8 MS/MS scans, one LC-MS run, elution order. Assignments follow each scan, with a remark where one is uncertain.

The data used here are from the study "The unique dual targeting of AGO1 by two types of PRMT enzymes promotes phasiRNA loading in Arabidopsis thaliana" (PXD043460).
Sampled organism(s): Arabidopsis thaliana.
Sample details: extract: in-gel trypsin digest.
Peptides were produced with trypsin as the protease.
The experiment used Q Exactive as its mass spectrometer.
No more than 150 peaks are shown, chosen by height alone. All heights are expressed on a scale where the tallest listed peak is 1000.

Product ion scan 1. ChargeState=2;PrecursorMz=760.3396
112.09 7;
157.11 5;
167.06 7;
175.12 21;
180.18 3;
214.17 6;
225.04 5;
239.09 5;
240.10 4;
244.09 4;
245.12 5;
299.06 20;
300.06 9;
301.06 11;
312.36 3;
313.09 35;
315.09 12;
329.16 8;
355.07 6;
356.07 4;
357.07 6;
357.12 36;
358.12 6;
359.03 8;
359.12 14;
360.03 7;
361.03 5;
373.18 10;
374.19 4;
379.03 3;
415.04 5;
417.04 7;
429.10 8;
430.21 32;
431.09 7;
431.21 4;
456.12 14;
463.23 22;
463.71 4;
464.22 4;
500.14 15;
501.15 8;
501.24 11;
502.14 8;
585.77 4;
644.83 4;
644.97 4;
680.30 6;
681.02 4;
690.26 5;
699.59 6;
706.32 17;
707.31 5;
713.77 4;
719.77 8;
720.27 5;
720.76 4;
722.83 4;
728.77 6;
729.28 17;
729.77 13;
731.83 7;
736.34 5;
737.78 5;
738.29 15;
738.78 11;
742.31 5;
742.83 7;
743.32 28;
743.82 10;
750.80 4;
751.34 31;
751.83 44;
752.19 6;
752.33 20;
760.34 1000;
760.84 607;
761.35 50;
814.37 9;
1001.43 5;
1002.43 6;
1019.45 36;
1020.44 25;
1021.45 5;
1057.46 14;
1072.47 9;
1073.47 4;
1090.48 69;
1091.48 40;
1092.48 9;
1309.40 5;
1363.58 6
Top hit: RTD[Carbamidomethyl]APSEGGEGSGSR
Conf.: 40%
Fragment assignments:
175.12 y1 +R
463.23 y5
1019.45 y11
1090.48 y12 +A
1363.58 y14 +TD[Carbamidomethyl]
430.21 b3 +RTD[Carbamidomethyl]
501.24 b4 +A
814.37 b7 +PSE
1057.46 b10 +GGE
157.11 y1-H2O
245.12 y2-NH3
1001.43 y11-H2O
1072.47 y12-H2O
751.34 p-H2O 2+
751.83 p-NH3 2+
760.34 p 2+
244.09 int D[Carbamidomethyl]A
112.09 immonium R-NH3
431.21 b3 13C
752.33 p-NH3 2+ 13C
760.84 p 2+ 13C
761.35 p 2+ 13C2
1002.43 y11-H2O 13C
1020.44 y11 13C
1021.45 y11 13C2
1073.47 y12-H2O 13C
1091.48 y12 13C
1092.48 y12 13C2

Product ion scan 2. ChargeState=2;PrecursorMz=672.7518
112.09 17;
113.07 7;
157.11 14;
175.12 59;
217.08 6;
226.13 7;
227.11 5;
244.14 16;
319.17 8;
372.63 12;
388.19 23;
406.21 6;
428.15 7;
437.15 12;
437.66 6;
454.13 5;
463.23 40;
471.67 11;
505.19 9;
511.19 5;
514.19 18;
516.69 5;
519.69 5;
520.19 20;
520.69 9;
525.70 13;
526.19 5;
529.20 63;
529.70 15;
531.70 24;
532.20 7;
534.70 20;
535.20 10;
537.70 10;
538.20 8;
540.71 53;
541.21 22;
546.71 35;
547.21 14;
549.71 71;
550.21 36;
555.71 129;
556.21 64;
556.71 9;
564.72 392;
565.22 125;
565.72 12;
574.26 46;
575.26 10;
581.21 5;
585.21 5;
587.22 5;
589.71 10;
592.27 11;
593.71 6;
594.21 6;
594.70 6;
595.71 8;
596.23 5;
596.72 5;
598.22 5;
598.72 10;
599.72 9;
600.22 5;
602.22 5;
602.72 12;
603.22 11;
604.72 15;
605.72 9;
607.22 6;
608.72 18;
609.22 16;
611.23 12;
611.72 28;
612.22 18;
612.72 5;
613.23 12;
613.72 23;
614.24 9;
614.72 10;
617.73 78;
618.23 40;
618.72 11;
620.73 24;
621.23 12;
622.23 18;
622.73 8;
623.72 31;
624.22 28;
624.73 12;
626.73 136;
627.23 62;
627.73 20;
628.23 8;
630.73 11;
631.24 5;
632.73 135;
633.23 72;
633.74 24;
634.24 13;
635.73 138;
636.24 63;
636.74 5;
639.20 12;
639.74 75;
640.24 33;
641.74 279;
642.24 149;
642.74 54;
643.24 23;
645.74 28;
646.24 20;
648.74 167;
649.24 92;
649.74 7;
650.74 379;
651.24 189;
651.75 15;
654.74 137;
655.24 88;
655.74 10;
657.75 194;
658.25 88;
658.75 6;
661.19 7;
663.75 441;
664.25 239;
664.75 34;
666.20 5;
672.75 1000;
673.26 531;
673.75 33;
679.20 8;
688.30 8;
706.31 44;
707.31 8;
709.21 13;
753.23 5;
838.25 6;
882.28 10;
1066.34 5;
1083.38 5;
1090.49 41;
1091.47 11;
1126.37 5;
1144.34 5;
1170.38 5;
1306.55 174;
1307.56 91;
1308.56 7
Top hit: TDAPSEGGEGSGSR + a calcium ion in place of two protons (+37.947 Da) (site open)
Conf.: 90%
Fragment assignments:
175.12 y1 +R
319.17 y3 +GS
406.21 y4 +S
463.23 y5 +G
592.27 y6 +E
706.31 y8 +GG
437.15 y9 2+ +E[Cation:Ca]
529.20 y11 2+ +PS
564.72 y12 2+ +A
622.23 y13 2+ +D
217.08 b2 +TD
639.20 b6
753.23 b8 +GG
882.28 b9 +E
1170.38 b13
157.11 y1-H2O
244.14 y2-H2O
388.19 y4-H2O
574.26 y6-H2O
688.30 y8-H2O
428.15 y9-H2O 2+
471.67 y10-H2O 2+
520.19 y11-H2O 2+
555.71 y12-H2O 2+
613.72 y13-NH3 2+
663.75 p-H2O 2+
672.75 p 2+
112.09 immonium R-NH3
437.66 y9 2+ 13C
520.69 y11-H2O 2+ 13C
529.70 y11 2+ 13C
556.21 y12-H2O 2+ 13C
556.71 y12-H2O 2+ 13C2
565.22 y12 2+ 13C
565.72 y12 2+ 13C2
575.26 y6-H2O 13C
622.73 y13 2+ 13C
664.25 p-H2O 2+ 13C
664.75 p-H2O 2+ 13C2
673.26 p 2+ 13C
673.75 p 2+ 13C2
707.31 y8 13C

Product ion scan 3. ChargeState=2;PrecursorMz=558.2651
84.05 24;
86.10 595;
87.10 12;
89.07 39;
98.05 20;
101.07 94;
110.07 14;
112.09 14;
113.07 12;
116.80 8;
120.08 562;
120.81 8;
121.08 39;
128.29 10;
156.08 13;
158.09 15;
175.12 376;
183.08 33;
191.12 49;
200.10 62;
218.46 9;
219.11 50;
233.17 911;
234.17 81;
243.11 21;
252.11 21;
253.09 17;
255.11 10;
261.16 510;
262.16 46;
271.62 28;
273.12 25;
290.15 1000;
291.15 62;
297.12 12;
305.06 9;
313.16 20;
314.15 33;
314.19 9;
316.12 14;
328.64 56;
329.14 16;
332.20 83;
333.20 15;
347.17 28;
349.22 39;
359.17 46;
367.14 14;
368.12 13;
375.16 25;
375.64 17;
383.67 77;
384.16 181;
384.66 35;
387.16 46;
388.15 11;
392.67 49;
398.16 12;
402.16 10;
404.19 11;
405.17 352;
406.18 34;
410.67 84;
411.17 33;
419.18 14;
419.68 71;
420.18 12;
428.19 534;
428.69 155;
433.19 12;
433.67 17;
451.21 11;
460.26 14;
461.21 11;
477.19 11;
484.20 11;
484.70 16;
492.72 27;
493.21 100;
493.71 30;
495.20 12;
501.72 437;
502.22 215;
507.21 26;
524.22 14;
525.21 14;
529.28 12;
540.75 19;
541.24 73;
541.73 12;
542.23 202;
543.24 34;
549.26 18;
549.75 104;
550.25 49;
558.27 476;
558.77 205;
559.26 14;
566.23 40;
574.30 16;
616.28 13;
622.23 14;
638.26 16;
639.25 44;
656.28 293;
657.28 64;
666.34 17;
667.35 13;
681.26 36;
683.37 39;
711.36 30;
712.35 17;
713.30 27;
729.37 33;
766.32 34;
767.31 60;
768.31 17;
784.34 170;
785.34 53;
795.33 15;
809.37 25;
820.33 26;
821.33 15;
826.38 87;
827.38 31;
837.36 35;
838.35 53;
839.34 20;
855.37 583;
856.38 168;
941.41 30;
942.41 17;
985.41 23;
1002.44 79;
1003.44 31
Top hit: LFAQNHN[Deamidated]DR
Conf.: 99%
Fragment assignments:
175.12 y1 +R
290.15 y2 +D
405.17 y3 +N[Deamidated]
542.23 y4 +H
271.62 y4 2+
656.28 y5 +N
328.64 y5 2+
784.34 y6 +Q
392.67 y6 2+
855.37 y7 +A
428.19 y7 2+
1002.44 y8 +F
501.72 y8 2+
261.16 b2 +LF
332.20 b3 +A
460.26 b4 +Q
574.30 b5 +N
711.36 b6 +H
826.38 b7 +N[Deamidated]
941.41 b8 +D
158.09 y1-NH3
273.12 y2-NH3
387.16 y3-H2O
524.22 y4-H2O
525.21 y4-NH3
638.26 y5-H2O
639.25 y5-NH3
766.32 y6-H2O
767.31 y6-NH3
383.67 y6-H2O 2+
384.16 y6-NH3 2+
837.36 y7-H2O
838.35 y7-NH3
419.18 y7-H2O 2+
419.68 y7-NH3 2+
985.41 y8-NH3
492.72 y8-H2O 2+
493.21 y8-NH3 2+
314.19 b3-H2O
809.37 b7-NH3
233.17 a2
683.37 a6
549.26 p-H2O 2+
549.75 p-NH3 2+
558.27 p 2+
191.12 int FA-CO
200.10 int AQ
219.11 int FA
243.11 int QN
252.11 int NH
253.09 int HN[Deamidated]
314.15 int AQN
347.17 int FAQ
367.14 int NHN[Deamidated]
368.12 int HN[Deamidated]D
451.21 int AQNH
495.20 int QNHN[Deamidated]
84.05 immonium Q-NH3
86.10 immonium L/I
101.07 immonium Q
110.07 immonium H
112.09 immonium R-NH3
120.08 immonium F
87.10 immonium L/I 13C
121.08 immonium F 13C
234.17 a2 13C
262.16 b2 13C
291.15 y2 13C
329.14 y5 2+ 13C
333.20 b3 13C
384.66 y6-NH3 2+ 13C
406.18 y3 13C
420.18 y7-NH3 2+ 13C
428.69 y7 2+ 13C
493.71 y8-NH3 2+ 13C
502.22 y8 2+ 13C
543.24 y4 13C
550.25 p-NH3 2+ 13C
558.77 p 2+ 13C
657.28 y5 13C
785.34 y6 13C
827.38 b7 13C
856.38 y7 13C
942.41 b8 13C
1003.44 y8 13C

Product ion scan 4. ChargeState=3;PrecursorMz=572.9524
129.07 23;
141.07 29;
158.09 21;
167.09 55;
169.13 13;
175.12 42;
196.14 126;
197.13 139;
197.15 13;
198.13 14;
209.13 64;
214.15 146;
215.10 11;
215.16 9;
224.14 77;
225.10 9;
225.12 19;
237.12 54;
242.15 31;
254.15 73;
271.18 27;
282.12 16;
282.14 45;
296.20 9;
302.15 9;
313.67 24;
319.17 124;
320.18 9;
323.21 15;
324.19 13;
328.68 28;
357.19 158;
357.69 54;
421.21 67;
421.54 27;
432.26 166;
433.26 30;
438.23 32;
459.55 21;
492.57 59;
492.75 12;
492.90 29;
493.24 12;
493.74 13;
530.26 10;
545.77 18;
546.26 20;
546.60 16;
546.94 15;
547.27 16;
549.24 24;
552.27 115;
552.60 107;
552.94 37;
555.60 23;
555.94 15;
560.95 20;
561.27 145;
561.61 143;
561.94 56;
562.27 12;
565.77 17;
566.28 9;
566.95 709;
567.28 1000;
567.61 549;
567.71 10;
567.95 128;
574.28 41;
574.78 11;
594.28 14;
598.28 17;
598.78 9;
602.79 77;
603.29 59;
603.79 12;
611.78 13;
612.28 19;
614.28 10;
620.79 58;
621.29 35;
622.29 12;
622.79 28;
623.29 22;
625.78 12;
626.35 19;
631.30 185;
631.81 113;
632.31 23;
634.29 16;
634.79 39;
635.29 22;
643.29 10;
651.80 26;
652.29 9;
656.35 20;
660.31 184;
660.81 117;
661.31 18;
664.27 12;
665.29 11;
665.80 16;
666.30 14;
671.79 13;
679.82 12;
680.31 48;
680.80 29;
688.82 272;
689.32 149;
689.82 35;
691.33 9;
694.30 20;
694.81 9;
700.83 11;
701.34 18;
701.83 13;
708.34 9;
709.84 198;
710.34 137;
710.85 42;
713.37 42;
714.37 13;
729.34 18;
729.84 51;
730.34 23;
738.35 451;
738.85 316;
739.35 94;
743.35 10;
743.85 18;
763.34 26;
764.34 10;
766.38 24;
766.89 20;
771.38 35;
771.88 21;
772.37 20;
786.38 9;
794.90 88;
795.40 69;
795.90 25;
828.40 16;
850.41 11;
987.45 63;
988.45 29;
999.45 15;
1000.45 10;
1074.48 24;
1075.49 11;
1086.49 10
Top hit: unknown

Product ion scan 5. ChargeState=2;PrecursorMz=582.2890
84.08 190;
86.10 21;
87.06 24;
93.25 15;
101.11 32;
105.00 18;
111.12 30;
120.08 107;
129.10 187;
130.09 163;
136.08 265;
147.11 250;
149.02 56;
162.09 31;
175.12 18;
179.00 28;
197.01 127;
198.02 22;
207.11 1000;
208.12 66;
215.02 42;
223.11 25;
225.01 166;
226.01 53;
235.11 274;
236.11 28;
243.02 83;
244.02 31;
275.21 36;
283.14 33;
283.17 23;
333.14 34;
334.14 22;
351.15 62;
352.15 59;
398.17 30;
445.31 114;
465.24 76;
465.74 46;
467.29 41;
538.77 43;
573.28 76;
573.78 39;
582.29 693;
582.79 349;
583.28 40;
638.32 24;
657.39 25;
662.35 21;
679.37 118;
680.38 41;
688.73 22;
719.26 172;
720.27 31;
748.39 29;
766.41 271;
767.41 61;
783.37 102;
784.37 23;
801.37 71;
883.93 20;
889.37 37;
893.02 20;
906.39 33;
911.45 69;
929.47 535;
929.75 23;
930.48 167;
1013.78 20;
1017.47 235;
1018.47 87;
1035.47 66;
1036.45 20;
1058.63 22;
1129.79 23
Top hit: SFYSPDIGKK and a sodium ion in place of a proton (+21.982 Da), position not fixed by the fragments
Conf.: 90%
Fragment assignments:
147.11 y1 +K
275.21 y2 +K
445.31 y4 +IG
679.37 y6 +PD[Cation:Na]
766.41 y7 +S
929.47 y8 +Y
465.24 y8 2+
538.77 y9 2+ +F
235.11 b2 +SF
398.17 b3 +Y
719.26 b6 +SPD[Cation:Na]
889.37 b8 +IG
1017.47 b9 +K
129.10 y1-H2O
130.09 y1-NH3
662.35 y6-NH3
748.39 y7-H2O
207.11 a2
573.28 p-H2O 2+
582.29 p 2+
84.08 immonium K-NH3
86.10 immonium L/I
101.11 immonium K
120.08 immonium F
136.08 immonium Y
208.12 a2 13C
236.11 b2 13C
465.74 y8 2+ 13C
573.78 p-H2O 2+ 13C
582.79 p 2+ 13C
680.38 y6 13C
720.27 b6 13C
767.41 y7 13C
930.48 y8 13C
1018.47 b9 13C

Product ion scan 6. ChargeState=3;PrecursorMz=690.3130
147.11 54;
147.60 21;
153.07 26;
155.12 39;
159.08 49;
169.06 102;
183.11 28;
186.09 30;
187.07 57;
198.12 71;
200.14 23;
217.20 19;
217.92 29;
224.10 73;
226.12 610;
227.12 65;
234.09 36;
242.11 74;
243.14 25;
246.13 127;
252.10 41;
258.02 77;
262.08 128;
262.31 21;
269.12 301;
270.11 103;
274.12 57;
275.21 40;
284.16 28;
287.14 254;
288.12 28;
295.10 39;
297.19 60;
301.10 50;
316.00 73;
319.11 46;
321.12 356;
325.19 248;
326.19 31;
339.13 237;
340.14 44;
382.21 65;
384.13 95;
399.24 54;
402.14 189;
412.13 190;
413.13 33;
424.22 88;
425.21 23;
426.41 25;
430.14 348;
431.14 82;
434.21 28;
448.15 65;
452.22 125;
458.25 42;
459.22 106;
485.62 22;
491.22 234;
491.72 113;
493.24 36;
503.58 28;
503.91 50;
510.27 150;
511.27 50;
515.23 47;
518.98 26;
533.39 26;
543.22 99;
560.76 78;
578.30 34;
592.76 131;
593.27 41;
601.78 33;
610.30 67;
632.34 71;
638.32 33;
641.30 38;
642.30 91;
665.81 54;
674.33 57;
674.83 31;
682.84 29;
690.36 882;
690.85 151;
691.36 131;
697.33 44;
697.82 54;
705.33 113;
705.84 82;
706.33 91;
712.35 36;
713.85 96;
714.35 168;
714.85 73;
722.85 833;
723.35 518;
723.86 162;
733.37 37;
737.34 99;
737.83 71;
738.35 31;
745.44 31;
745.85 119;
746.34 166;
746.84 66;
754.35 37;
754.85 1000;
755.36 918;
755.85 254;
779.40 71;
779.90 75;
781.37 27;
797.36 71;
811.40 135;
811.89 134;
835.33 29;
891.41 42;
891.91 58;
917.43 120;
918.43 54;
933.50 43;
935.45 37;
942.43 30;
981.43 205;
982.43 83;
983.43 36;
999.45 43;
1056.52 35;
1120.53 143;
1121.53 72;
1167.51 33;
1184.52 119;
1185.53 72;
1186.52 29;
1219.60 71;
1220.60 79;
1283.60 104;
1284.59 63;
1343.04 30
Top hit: EGTC[Carbamidomethyl]LPQVGQW[Dioxidation]NM[Oxidation]MNKK
Conf.: 55%
Other candidates: EGTC[Carbamidomethyl]LPQVGQW[Dioxidation]NMM[Oxidation]NKK (confidence 25%); EGTC[Carbamidomethyl]LPQVGQWNM[Oxidation]M[Dioxidation]NKK (confidence 5%)
The fragments leave the site open.
Fragment assignments, assuming the first:
147.11 y1 +K
275.21 y2 +K
781.37 y6
999.45 y7 +W[Dioxidation]
1184.52 y9 +GQ
592.76 y9 2+
1283.60 y10 +V
642.30 y10 2+
754.85 y12 2+ +PQ
811.40 y13 2+ +L
891.41 y14 2+ +C[Carbamidomethyl]
187.07 b2 +EG
288.12 b3 +T
448.15 b4 +C[Carbamidomethyl]
942.43 b9
1120.53 y9-CH4SO
1167.51 y9-NH3
560.76 y9-CH4SO 2+
1219.60 y10-CH4SO
610.30 y10-CH4SO 2+
697.82 y11-NH3 2+
722.85 y12-CH4SO 2+
746.34 y12-NH3 2+
779.40 y13-CH4SO 2+
169.06 b2-H2O
270.11 b3-H2O
430.14 b4-H2O
543.22 b5-H2O
159.08 a2
301.10 int GTC[Carbamidomethyl]-H2O
319.11 int GTC[Carbamidomethyl]
325.19 int PQV
382.21 int PQVG
510.27 int PQVGQ
326.19 int PQV 13C
431.14 b4-H2O 13C
723.35 y12-CH4SO 2+ 13C
723.86 y12-CH4SO 2+ 13C2
746.84 y12-NH3 2+ 13C
755.36 y12 2+ 13C
755.85 y12 2+ 13C2
779.90 y13-CH4SO 2+ 13C
891.91 y14 2+ 13C
1121.53 y9-CH4SO 13C
1185.53 y9 13C
1186.52 y9 13C2
1220.60 y10-CH4SO 13C

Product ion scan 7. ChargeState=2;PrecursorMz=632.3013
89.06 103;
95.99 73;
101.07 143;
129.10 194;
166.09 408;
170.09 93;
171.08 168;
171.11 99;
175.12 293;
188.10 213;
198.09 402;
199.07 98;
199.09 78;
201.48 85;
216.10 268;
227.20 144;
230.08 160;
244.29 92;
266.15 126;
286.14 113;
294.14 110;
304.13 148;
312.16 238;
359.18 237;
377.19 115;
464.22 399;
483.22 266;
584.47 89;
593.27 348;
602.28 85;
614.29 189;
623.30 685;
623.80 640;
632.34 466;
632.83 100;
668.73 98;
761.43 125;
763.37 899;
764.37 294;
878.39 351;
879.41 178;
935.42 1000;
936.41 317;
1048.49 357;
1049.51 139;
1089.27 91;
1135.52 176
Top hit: QSLGDGLESW[Oxidation]R
Conf.: 90%
Fragment assignments:
175.12 y1 +R
377.19 y2 +W[Oxidation]
464.22 y3 +S
593.27 y4 +E
763.37 y6 +GL
878.39 y7 +D
935.42 y8 +G
1048.49 y9 +L
1135.52 y10 +S
216.10 b2 +QS
359.18 y2-H2O
198.09 b2-H2O
199.07 b2-NH3
312.16 b3-NH3
483.22 b5-H2O
101.07 a1
188.10 a2
623.30 p-H2O 2+
171.11 int LG
286.14 int LGD
199.09 b2-H2O 13C
623.80 p-H2O 2+ 13C
764.37 y6 13C
1049.51 y9 13C

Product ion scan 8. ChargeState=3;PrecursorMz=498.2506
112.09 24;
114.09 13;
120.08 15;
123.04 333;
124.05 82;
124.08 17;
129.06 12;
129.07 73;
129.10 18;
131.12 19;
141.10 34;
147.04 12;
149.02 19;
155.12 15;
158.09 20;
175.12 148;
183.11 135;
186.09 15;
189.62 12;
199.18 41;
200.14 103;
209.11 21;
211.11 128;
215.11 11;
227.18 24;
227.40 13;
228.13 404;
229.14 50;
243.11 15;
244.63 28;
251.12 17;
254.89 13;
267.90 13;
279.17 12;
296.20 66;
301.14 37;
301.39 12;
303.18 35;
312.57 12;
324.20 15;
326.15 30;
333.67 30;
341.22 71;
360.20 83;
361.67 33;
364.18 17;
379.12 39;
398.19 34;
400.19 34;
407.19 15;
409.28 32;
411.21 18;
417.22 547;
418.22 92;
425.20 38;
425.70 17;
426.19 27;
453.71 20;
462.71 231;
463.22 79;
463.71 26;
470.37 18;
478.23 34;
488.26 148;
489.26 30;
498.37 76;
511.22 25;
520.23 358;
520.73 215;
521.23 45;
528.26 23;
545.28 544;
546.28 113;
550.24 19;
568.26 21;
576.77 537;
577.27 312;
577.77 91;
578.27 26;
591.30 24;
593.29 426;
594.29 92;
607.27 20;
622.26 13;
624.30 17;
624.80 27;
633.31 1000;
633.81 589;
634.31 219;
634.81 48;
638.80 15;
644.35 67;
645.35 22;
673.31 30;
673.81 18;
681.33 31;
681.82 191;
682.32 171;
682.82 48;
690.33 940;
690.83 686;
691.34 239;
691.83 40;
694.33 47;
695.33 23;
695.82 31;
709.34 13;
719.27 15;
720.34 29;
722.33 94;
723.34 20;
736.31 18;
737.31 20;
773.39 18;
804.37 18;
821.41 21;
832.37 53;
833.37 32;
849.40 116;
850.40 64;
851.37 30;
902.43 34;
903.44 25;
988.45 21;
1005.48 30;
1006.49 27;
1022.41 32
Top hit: INLLDEEVGAGGQR + a sodium ion in place of a proton (+21.982 Da) (site open)
Conf.: 90%
Fragment assignments:
175.12 y1 +R
303.18 y2 +Q
360.20 y3 +G
417.22 y4 +G
209.11 y4 2+
488.26 y5 +A
244.63 y5 2+
545.28 y6 +G
644.35 y7 +V
773.39 y8 +E
902.43 y9 +E
520.23 y10 2+ +D[Cation:Na]
576.77 y11 2+ +L
633.31 y12 2+ +L
690.33 y13 2+ +N
228.13 b2 +IN
341.22 b3 +L
849.40 b7
158.09 y1-NH3
400.19 y4-NH3
528.26 y6-NH3
1022.41 y10-NH3
511.22 y10-H2O 2+
568.26 y11-NH3 2+
624.30 y12-H2O 2+
624.80 y12-NH3 2+
681.33 y13-H2O 2+
681.82 y13-NH3 2+
211.11 b2-NH3
324.20 b3-NH3
832.37 b7-NH3
200.14 a2
129.07 int GA
186.09 int GQ
199.18 int LL-CO
227.18 int LL
243.11 int GGQ
364.18 int LLD[Cation:Na]
478.23 int NLLD[Cation:Na]
112.09 immonium R-NH3
229.14 b2 13C
418.22 y4 13C
489.26 y5 13C
520.73 y10 2+ 13C
521.23 y10 2+ 13C2
546.28 y6 13C
577.27 y11 2+ 13C
577.77 y11 2+ 13C2
578.27 y11 2+ 13C3
633.81 y12 2+ 13C
634.31 y12 2+ 13C2
634.81 y12 2+ 13C3
645.35 y7 13C
682.32 y13-NH3 2+ 13C
682.82 y13-NH3 2+ 13C2
690.83 y13 2+ 13C
691.34 y13 2+ 13C2
833.37 b7-NH3 13C
850.40 b7 13C